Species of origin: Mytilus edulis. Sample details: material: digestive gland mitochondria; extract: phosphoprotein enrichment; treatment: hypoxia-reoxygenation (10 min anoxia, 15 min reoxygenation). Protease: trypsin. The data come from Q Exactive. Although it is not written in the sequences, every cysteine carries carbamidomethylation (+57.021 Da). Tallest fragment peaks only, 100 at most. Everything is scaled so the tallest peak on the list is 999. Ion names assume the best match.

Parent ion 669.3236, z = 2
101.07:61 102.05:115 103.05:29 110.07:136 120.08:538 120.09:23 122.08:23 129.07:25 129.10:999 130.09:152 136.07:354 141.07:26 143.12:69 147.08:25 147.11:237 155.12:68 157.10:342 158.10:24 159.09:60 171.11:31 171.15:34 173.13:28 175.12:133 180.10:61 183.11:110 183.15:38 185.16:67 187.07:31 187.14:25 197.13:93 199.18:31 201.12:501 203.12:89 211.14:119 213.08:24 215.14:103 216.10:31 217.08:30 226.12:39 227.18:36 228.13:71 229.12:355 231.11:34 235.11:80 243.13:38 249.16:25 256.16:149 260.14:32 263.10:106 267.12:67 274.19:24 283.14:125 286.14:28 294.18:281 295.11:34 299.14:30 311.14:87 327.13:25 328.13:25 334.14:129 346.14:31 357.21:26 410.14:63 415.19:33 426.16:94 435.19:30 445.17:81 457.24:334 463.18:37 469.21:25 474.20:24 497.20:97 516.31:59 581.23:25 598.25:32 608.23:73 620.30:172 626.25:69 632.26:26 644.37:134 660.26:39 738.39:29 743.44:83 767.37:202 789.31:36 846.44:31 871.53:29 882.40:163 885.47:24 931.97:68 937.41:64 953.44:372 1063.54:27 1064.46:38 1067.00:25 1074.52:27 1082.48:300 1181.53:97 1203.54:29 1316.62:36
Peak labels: 147.11 = y1 | 294.18 = y2 | 457.24 = y3 | 620.30 = y4 | 767.37 = y5 | 882.40 = y6 | 953.44 = y7 | 1082.48 = y8 | 1181.53 = y9 | 157.10 = b2 | 256.16 = b3 | 130.09 = y1-17 | 1064.46 = y8-18 | 129.10 = a2 | 187.07 = internal-AD | 201.12 = internal-VE-28 | 229.12 = internal-VE | 235.11 = internal-DF-28 | 263.10 = internal-DF | 283.14 = internal-FY-28 | 299.14 = internal-YY-28 | 311.14 = internal-FY | 327.13 = internal-YY | 334.14 = internal-ADF | 426.16 = internal-DFY | 463.18 = internal-EADF | 474.20 = internal-FYY | 497.20 = internal-ADFY | 102.05 = imm(E) | 120.08 = imm(F) | 136.07 = imm(Y)
Candidates, best first:
#1 GVVEADFYYFK (0.99)
Molecular formula: C66H88N12O18
Calculated monoisotopic mass: 1336.6340 Da
Mass error: -1.0 ppm
Matched intensity: 66%
Bond coverage: 9 of 10
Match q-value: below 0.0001
Residues whose order the peaks leave open: G1-V2